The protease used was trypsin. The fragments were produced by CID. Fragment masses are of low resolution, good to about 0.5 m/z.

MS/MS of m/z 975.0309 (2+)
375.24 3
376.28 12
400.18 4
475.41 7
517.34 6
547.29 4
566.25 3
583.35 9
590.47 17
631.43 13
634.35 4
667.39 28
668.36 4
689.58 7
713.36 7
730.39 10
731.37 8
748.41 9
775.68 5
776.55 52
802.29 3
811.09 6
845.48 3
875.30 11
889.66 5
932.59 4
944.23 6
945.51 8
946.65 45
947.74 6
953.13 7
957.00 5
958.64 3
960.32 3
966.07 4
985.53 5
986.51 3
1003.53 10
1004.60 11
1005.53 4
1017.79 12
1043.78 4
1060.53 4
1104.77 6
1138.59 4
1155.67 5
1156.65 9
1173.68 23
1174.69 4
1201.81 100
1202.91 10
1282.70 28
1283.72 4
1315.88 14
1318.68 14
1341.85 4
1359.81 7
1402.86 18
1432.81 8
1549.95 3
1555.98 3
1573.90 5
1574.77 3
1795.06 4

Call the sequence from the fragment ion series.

The precursor at m/z 975.0309, charge 2+, has a neutral mass of 1948.047 Da.

y series | from C-terminus | start H2O + H+ (19.018):
y1 376.28: +357.26 = K(+229.16)
y2 475.41: +99.13 = V
y3 590.47: +115.06 = D
y4 689.58: +99.11 = V
y5 776.55: +86.97 = S
y6 889.66: +113.11 = L/I
y7 946.65: +56.99 = G
y8 1017.79: +71.14 = A
y9 1104.77: +86.98 = S
y10 1201.81: +97.04 = P
y11 1315.88: +114.07 = N
y12 1402.86: +86.98 = S
y13 1549.95: +147.09 = F
From the end of the y ladder to the whole peptide (MH+): 399.10 = a gap of unknown composition

Take a proton (1.007) as the start and read the b series from the N-terminus:
b ion 400.18: +399.17 = a gap of unknown composition
b ion 547.29: +147.11 = F
b ion 634.35: +87.06 = S
b ion 748.41: +114.06 = N
b ion 845.48: +97.07 = P
b ion 932.59: +87.11 = S
b ion 1003.53: +70.94 = A
b ion 1060.53: +57.00 = G
b ion 1173.68: +113.15 = L/I
b ion 1359.81: +186.13 = possibly W, or A + D, or E + G, or S + V
b ion 1573.90: +214.09 = possibly D + V, or L/I + T
Last b -> MH+ - H2O (whole peptide): 357.14 = K(+229.16)

Reading, N- to C-terminus: (399.17 Da)FSNPSAGLSVDVK[+229.1629] (unresolved stretches are given as masses). Read L as L or I.

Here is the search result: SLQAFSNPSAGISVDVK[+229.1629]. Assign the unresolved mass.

SLQA weighs 399.212, for the gap of 399.17.
Calculated mass 1948.047 Da; observed 1948.047 Da.

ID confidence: high
Labelled peaks: 376.28 y1 | 400.18 b4 | 475.41 y2 | 547.29 b5 | 590.47 y3 | 634.35 b6 | 689.58 y4 | 730.39 b7-H2O | 748.41 b7 | 775.68 y13++ | 776.55 y5 | 811.09 y14++ | 845.48 b8 | 875.30 y15++ | 889.66 y6 | 932.59 b9 | 946.65 y7 | 947.74 y7 isotope | 966.07 p-H2O++ | 985.53 b10-H2O | 1003.53 b10 | 1017.79 y8 | 1060.53 b11 | 1104.77 y9 | 1155.67 b12-H2O | 1156.65 b12-NH3 | 1173.68 b12 | 1174.69 b12 isotope | 1201.81 y10 | 1202.91 y10 isotope | 1315.88 y11 | 1341.85 b14-H2O | 1359.81 b14 | 1402.86 y12 | 1549.95 y13 | 1555.98 b16-H2O | 1573.90 b16 | 1574.77 b16 isotope